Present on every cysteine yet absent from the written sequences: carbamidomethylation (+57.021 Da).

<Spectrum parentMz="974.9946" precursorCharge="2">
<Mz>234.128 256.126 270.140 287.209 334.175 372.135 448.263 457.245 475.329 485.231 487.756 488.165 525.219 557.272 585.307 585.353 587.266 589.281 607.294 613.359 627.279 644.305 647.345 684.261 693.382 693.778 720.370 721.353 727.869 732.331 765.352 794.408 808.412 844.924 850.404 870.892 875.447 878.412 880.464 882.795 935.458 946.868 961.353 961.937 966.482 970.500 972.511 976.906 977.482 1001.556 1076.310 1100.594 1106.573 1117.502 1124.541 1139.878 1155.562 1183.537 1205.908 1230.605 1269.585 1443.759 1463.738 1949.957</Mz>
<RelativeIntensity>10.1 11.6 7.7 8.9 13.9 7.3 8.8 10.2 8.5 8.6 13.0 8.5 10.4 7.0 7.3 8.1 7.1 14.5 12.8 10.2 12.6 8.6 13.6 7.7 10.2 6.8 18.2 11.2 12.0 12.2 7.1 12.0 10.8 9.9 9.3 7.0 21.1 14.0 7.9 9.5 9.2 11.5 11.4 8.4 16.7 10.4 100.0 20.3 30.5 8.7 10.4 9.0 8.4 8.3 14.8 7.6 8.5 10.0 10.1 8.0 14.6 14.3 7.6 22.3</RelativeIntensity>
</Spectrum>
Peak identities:
y7: 647.345
y9 +EV: 875.447
y10 +P: 972.511
y15^2+: 808.412
b3 +FVS: 334.175
b5 +CL: 607.294
b6 +L: 720.370
b8 +EQ: 977.482
b5-18: 589.281
parent-17^2+: 966.482
Putative IDs: {"FVSCLLEQPEVSVTGAGR": "90%"}
Formula: C84H137N23O28S
Calculated mass: 1947.9724 Da
Bonds covered: 6 of 17
Source protein: Rab3 GTPase-activating protein catalytic subunit (Rab3gap1, Q80UJ7)
Observed mass: 1947.975 Da

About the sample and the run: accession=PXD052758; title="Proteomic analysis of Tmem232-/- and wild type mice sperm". The sample material stems from Mus musculus. Sample details: material: sperm from caudal epididymis; time: 8 weeks old; multiplexed genotypes: Tmem232 knockout and wild type. Protein cleavage by trypsin. The instrument used was timsTOF Pro. Where isotope peaks gave a fragment's charge, it was converted to its singly charged m/z.